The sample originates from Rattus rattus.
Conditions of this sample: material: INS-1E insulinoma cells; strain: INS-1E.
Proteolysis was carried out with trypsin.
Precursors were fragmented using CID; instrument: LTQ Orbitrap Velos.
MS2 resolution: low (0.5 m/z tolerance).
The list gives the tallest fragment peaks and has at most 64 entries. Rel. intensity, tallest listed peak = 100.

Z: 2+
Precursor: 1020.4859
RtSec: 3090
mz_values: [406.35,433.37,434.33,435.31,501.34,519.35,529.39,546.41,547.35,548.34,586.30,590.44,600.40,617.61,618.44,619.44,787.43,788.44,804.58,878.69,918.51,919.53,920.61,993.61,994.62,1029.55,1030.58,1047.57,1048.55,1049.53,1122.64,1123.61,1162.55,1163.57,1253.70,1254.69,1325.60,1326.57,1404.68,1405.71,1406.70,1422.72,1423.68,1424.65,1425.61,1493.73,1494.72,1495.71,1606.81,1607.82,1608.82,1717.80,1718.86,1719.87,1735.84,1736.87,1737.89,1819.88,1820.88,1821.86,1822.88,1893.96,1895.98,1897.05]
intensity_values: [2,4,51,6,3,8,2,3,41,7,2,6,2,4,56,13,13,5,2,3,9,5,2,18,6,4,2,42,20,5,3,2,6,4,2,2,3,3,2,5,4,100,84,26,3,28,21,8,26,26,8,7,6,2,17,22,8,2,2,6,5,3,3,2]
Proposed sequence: [+304.2054]-ELAPYDENW[+31.9898]FYTR
Estimated probability: 0.90
Formula: C87[13C]7H130N21[15N]O29
Mass error: -0.3 ppm
Observed mass: 2038.957 Da
Order not fixed by the main ion series: F10-R13
Fragment matches:
a1 406.35
b1 434.33
b1 iso1 435.31
a2 519.35
b2-18 529.39
b2 547.35
b2 iso1 548.34
y4 586.30
a3 590.44
b3-18 600.40
b3 618.44
b3 iso1 619.44
y5-17 787.43
y5-17 iso1 788.44
y5 804.58
b5 878.69
y6 918.51
y6 iso1 919.53
b6 993.61
b6 iso1 994.62
y7-18 1029.55
y7 1047.57
y7 iso1 1048.55
b7 1122.64
b7 iso1 1123.61
y8 1162.55
y8 iso1 1163.57
y9 1325.60
y9 iso1 1326.57
y10-18 1404.68
y10-17 1405.71
y10-17 iso1 1406.70
y10 1422.72
y10 iso1 1423.68
y11 1493.73
y11 iso1 1494.72
y12 1606.81
y12 iso1 1607.82
a11 1736.87